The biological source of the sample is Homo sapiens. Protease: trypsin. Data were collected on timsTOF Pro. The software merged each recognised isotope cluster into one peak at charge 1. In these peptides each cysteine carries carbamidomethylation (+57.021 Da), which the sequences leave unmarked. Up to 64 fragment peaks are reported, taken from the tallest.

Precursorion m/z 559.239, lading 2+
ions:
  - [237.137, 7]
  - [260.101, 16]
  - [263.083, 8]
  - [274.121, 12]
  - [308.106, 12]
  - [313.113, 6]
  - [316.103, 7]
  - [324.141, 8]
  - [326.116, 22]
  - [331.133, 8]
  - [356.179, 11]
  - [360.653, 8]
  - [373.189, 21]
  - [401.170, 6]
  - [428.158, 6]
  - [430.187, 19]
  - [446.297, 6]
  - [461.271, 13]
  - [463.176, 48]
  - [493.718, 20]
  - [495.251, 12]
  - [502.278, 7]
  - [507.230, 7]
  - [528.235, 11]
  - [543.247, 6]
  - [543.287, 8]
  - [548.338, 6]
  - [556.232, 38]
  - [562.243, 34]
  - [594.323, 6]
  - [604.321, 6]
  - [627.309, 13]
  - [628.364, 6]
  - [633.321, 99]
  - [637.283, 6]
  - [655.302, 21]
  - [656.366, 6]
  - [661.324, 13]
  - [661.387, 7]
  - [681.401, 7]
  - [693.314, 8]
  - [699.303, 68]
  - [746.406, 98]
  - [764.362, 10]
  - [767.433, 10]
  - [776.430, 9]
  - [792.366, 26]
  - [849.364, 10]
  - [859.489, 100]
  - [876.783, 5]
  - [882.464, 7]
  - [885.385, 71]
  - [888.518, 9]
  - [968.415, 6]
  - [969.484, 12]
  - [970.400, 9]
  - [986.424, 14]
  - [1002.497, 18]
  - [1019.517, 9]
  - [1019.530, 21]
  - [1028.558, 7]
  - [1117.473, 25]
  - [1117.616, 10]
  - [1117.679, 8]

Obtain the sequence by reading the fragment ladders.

The neutral mass calculated from the precursor m/z 559.239 and charge 2+ is 1116.463 Da.

Take water plus a proton (19.018) as the start and read the y series from the C-terminus:
y2 326.116: +307.098 = a gap that could be C(+57.02) + F
y3 463.176: +137.060 = H
y4 562.243: +99.067 = V
y5 699.303: +137.060 = H
y6 885.385: +186.082 = W
y7 986.424: +101.039 = T
Difference between MH+ and the last y ion: 131.05 = M

b fragments, read from the N-terminus, starting with one proton (1.007):
b? 556.232: +555.225 = a gap, left open
b? 655.302: +99.070 = V
b? 792.366: +137.064 = H
End of the b ladder to MH+ - H2O: 307.09 = a gap that could be C(+57.02) + F

Combined: MTWHVH{307.098}. These steps give only the mass of each gap.

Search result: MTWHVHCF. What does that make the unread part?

Gap 307.098 -> C[Carbamidomethyl]F (307.099)
The whole peptide comes to 1116.463 Da, against 1116.463 measured.

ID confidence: 0.99
Ion assignments: 885.385 = y6+ | 699.303 = y5+ | 463.176 = y3+ | 556.232 = b4+ | 562.243 = y4+ | 792.366 = b6+ | 1117.473 = prec+ | 326.116 = y2+ | 655.302 = b5+ | 493.718 = y7++ | 986.424 = y7+ | 627.309 = a5+ | 308.106 = y2-H2O+ | 528.235 = a4+ | 764.362 = a6+ | 968.415 = y7-H2O+